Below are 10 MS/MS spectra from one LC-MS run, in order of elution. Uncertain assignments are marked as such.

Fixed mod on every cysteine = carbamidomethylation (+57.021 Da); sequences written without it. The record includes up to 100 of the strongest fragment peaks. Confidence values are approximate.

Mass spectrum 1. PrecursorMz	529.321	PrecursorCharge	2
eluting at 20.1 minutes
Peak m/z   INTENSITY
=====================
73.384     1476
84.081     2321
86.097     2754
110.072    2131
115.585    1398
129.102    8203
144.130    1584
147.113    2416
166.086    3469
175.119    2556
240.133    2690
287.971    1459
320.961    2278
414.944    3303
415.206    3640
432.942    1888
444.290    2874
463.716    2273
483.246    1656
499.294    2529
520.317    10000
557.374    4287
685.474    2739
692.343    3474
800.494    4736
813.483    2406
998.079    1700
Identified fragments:
precursor-H2O++ 520.32
y7+ 800.49
y5+ 557.37
y4+ 444.29
imm. L/I 86.10
y6+ 685.47
b2-H2O+ 240.13
y1+ 175.12
imm. K-NH3 84.08
Candidates, best first:
1. EKDKLAVVR (0.98)
Backbone bonds with an ion: 5 of 8; Order taken from the database: E1-K2, A6-V8

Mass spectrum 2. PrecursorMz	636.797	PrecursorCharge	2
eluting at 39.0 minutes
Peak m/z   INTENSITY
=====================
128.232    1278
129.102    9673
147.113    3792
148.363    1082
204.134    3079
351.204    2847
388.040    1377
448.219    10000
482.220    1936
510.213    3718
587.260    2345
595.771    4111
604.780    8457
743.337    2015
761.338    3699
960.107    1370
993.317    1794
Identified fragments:
y1-H2O+ 129.10
y1+ 147.11
Candidates, best first:
1. KDAEDWFFSK (0.60)

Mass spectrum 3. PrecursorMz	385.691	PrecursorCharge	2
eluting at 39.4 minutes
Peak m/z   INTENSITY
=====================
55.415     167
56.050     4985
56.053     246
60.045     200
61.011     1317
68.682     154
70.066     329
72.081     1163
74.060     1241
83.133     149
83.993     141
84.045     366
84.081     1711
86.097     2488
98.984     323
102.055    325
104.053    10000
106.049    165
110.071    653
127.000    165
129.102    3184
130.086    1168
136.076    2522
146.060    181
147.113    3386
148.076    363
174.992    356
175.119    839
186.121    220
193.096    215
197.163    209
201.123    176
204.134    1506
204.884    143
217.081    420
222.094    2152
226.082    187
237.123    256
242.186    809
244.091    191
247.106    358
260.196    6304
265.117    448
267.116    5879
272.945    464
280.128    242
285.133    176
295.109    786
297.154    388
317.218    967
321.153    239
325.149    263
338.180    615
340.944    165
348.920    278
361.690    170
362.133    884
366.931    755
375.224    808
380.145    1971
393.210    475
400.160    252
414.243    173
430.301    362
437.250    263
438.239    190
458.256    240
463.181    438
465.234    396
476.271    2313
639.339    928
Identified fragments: none
Candidates, best first: no peptide assigned

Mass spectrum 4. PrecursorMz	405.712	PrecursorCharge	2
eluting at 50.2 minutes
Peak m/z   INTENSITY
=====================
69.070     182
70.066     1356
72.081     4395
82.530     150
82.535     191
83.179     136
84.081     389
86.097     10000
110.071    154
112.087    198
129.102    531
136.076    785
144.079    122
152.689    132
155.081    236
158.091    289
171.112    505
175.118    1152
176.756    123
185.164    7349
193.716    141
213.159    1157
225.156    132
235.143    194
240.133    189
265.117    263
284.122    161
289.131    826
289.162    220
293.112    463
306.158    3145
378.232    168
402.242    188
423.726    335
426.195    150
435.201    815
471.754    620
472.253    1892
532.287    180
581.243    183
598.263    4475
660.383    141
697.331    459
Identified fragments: none
Candidates, best first: unidentified

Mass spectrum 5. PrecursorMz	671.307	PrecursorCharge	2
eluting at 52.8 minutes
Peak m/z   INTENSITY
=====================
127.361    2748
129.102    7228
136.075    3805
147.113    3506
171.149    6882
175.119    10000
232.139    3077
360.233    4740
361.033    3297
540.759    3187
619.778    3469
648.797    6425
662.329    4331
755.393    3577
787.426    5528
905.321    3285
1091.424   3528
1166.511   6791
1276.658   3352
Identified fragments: none
Candidates, best first: not identified

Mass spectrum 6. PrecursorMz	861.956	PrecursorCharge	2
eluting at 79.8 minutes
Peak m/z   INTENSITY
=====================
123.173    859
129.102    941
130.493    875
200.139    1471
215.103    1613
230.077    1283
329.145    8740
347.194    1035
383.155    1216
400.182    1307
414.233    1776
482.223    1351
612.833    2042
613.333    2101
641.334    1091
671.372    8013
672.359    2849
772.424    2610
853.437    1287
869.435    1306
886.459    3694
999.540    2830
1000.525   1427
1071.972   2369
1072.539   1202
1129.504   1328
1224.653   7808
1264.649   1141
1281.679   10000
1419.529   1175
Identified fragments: none
Candidates, best first: none found

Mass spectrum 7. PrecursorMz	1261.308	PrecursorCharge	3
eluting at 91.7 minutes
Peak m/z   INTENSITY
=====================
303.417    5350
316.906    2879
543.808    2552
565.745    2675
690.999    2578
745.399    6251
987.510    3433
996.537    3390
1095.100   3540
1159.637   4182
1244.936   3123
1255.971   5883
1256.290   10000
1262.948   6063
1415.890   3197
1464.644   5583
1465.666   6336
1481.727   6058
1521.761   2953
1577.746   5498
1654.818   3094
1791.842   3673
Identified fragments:
y7+ 745.40
b12+ 1481.73
y14+ 1464.64
y15+ 1577.75
b20++ 1159.64
y17+ 1791.84
b17-NH3++ 987.51
Candidates, best first:
1. NTFIEHNEINRIPANKVTILCTGSQGEPMAALSR (0.60)

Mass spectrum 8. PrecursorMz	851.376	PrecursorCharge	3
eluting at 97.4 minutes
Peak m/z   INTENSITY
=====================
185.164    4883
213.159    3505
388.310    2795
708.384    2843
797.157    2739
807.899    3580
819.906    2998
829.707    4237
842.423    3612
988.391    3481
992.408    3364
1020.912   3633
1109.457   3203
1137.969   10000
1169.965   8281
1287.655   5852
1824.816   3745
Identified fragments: none
Candidates, best first: no confident match

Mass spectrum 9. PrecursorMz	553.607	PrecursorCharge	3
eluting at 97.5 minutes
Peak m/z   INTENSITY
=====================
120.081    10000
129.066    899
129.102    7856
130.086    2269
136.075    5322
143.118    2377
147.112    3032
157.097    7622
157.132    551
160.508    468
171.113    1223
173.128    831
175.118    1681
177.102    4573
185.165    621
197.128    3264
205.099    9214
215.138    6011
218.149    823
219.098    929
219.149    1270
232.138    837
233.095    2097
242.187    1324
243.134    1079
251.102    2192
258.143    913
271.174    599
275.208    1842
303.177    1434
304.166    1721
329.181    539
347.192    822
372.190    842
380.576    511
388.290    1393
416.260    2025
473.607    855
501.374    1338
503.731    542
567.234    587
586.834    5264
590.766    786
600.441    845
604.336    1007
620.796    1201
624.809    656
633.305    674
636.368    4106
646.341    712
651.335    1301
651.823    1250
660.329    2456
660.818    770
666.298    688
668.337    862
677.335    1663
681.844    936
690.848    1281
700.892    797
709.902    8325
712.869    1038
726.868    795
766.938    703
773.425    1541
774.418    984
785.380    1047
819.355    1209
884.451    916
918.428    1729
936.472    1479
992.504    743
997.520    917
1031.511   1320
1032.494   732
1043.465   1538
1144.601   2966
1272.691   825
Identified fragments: none
Candidates, best first: no reliable match

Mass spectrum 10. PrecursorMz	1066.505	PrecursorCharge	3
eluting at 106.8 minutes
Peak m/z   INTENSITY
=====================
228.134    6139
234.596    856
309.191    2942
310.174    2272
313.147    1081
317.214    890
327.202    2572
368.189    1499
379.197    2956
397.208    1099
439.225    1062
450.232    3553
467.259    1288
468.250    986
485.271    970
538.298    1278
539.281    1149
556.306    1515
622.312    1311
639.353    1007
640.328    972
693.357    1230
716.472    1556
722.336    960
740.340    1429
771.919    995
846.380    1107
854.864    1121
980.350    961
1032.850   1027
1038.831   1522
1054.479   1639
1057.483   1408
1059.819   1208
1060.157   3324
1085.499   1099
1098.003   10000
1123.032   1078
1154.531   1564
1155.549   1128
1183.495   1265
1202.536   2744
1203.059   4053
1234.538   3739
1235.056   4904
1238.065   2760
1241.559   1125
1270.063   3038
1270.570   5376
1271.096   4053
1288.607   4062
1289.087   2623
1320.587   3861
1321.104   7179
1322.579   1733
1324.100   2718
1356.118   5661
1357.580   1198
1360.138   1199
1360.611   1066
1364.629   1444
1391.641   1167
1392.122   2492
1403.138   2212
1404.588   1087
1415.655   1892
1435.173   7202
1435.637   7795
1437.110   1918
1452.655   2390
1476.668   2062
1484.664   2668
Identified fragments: none
Candidates, best first: unknown

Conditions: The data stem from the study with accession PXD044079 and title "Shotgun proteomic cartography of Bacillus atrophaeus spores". The biological material was derived from Bacillus atrophaeus ATCC 9372. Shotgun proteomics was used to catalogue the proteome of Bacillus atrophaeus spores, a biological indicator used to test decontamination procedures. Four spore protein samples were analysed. Cleavage enzyme: trypsin. Analysis was carried out on Q Exactive HF.